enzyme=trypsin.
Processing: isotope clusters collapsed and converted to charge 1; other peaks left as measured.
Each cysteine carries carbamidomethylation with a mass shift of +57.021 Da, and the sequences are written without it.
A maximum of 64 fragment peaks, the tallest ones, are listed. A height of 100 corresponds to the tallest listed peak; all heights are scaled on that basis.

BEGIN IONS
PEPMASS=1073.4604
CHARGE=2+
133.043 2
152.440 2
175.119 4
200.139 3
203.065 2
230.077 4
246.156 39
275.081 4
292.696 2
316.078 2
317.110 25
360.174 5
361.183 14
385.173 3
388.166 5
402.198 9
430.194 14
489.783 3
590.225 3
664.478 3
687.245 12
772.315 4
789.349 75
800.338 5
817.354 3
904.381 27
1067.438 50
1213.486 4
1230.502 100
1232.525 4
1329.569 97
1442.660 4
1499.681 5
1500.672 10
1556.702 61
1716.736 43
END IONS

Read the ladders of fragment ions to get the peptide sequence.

The precursor, m/z 1073.4604 with charge state 2+, has neutral mass 2144.906 Da.

y-ion series, C-terminus onward, starting at 19.018 (water plus a proton):
y1 175.119: +156.101 = R
y2 246.156: +71.037 = A
y3 361.183: +115.027 = D
y 789.349: +428.166 = residues not identified by this step
y 904.381: +115.032 = D
y 1067.438: +163.057 = Y
y 1230.502: +163.064 = Y
y 1329.569: +99.067 = V
y 1442.660: +113.091 = L/I
y 1499.681: +57.021 = G
y 1556.702: +57.021 = G
y 1716.736: +160.034 = C(+57.02)
Gap between the last y ion and the whole peptide (MH+): 429.18 = residues not identified by this step

From a start of one proton (1.007), the b ions read from the N-terminal end:
b2 203.065: +202.058 = a gap (could be A + M, or D + S, in either order)
b3 317.110: +114.045 = N
b4 430.194: +113.084 = L/I
b5 590.225: +160.031 = C(+57.02)
b 817.354: +227.129 = a gap (could be A + R, or L/I + N, or Q + V, in either order)

These steps get as far as <gap 202.058>NLCGGLVYYD<gap 428.166>DAR, leaving the gaps open. Leu and Ile weigh the same, so both are written L.

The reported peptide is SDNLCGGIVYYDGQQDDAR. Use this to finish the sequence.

SD weighs 202.059, for the gap of 202.058.
GQQD weighs 428.166, for the gap of 428.166.
Calculated mass 2144.907 Da; observed 2144.906 Da.

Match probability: 0.99
Ions assigned:
- y10, 1230.502
- y11, 1329.569
- y7, 789.349
- y14, 1556.702
- y9, 1067.438
- y15, 1716.736
- y2, 246.156
- y8, 904.381
- b3, 317.110
- b4, 430.194
- y3, 361.183
- b7-NH3, 687.245
- a4, 402.198
- y13, 1499.681
- internal NLC, 388.166
- y1, 175.119
- y7-NH3, 772.315
- internal CGG, 275.081
- internal DN, 230.077
- y12, 1442.660
- y10-NH3, 1213.486
- b8, 817.354
- b5, 590.225
- b2, 203.065
- imm C(cam), 133.043